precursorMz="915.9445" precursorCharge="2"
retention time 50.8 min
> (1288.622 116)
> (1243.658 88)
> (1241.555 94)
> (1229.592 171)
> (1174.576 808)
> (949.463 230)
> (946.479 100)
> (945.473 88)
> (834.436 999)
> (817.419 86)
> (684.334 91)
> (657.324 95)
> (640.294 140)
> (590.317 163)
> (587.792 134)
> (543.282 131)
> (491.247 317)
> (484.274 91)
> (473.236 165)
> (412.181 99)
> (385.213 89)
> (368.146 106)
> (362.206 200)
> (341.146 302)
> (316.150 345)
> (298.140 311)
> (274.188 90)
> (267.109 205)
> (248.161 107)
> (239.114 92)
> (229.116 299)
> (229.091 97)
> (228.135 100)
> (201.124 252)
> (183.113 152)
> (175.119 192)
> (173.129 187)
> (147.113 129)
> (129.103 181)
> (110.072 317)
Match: IDSLNNPQDPFVENTK
Confidence: firm, 99%
Modifications: none; Precursor mass error: -2.8 ppm; Share of listed intensity explained: 73%; Cleavages seen: 11 of 15; Precursor neutral mass: 1829.874 Da
Fragment matches:
834.436 y7
1174.576 y10
316.150 b3
491.247 y4
298.140 b3-H2O
341.146 internal PQD
229.116 b2
201.124 a2
949.463 y8
362.206 y3
129.103 y1-H2O
473.236 y4-H2O
590.317 y5
640.294 b6-NH3
587.792 y10^2
543.282 b5
147.113 y1
1288.622 y11
248.161 y2
228.135 internal LN
229.091 internal NN
657.324 b6
684.334 internal PQDPFV
817.419 y7-NH3

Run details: The biological material was derived from Homo sapiens. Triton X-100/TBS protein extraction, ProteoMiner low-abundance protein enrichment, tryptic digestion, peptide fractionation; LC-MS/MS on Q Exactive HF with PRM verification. Recorded for this sample: material: liver tissue; method: LC-MS/MS, Q Exactive HF. Fragmentation type: HCD.